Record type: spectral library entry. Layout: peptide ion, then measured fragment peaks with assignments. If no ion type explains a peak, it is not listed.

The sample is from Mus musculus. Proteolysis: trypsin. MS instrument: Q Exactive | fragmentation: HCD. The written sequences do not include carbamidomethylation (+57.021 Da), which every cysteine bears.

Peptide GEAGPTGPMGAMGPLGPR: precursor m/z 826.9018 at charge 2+
155.08 17 internal-GP
159.08 9 a2
171.11 10 internal-LG
175.12 9 y1
181.10 6 internal-PT-H2O
187.07 16 b2
199.11 9 internal-PT
201.09 5 internal-EA
226.12 4 internal-AGP
238.12 15 internal-GPT-H2O
256.13 15 internal-GPT
258.11 4 b3
272.17 9 y2
287.14 5 a4
313.15 5 internal-GPTG
315.13 6 b4
327.17 4 internal-AGPT
329.19 17 y3
495.22 8 b6-H2O
513.23 6 b6
539.33 12 y5
542.27 7 y11^2
552.24 10 b7-H2O
570.26 7 b7
596.35 29 y6
669.84 19 y14^2
698.35 7 y15^2
727.39 26 y7
733.87 4 y16^2
798.44 19 y8
855.45 54 y9
986.50 14 y10
1083.55 100 y11
1140.57 74 y12
1241.62 24 y13
1338.67 15 y14
1339.66 18 y14 M+1
1395.69 9 y15
Confidence: 0.99

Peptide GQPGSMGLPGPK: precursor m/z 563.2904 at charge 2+
130.09 3 y1-NH3
147.11 3 y1
155.08 30 internal-PG
158.09 3 a2
169.06 42 b2-NH3
186.09 45 b2
224.10 6 internal-PGS-H2O
226.15 5 y2-H2O
242.11 19 internal-PGS
244.17 10 y2
283.17 3 y3-H2O
301.19 9 y3
380.23 6 y4-H2O
398.24 100 y4
461.75 19 y10-H2O^2
470.75 69 y10^2
511.33 5 y5
525.77 3 y11-H2O^2
543.26 7 internal-PGSMGL
568.35 33 y6
699.39 19 y7
786.42 27 y8
843.44 60 y9
940.49 85 y10
Confidence: 0.99